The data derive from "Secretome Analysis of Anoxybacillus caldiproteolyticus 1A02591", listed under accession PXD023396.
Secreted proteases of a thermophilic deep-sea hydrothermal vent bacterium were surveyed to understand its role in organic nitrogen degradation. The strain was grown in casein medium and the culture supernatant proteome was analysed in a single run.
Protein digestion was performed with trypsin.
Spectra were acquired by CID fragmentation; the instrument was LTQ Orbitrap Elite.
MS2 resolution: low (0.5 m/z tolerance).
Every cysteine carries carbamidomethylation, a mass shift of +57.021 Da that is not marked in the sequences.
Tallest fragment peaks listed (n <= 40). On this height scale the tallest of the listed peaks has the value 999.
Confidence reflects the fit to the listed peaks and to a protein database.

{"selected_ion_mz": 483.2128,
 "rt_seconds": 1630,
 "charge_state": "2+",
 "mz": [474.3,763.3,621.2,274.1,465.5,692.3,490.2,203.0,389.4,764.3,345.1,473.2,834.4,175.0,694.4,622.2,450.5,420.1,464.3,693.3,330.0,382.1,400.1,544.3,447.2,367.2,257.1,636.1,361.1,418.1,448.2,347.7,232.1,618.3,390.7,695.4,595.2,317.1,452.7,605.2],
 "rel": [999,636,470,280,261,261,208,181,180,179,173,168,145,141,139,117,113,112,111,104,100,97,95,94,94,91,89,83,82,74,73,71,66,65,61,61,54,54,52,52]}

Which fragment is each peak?
y2 +GR (232.1), y3 +E (361.1), y4 +E (490.2), y5 +M (621.2), y6 +A (692.3), y7 +A (763.3), y7++ (382.1), y8 +A (834.4), b2 +MA (203.0), b3 +A (274.1), b4 +A (345.1), b6 +ME (605.2), y4-NH3 (473.2), a4 (317.1), y1 or a2 (175.0), precursor-H2O++ (474.3), y5 M+1 (622.2), y6 M+1 (693.3), y7 M+1 (764.3)

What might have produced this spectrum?
1) MAAAMEEGR 0.99

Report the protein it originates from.
acetyl-CoA C-acetyltransferase (HNR31_002969, A0A7W0C0Y2), residues 182 to 190.

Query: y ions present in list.
y2, y3, y4, y5, y6, y7 and y8.

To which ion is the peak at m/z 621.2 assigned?
That peak, m/z 621.2, is y5: the last 5 residues (MEEGR), charge 1+.

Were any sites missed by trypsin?
None were missed.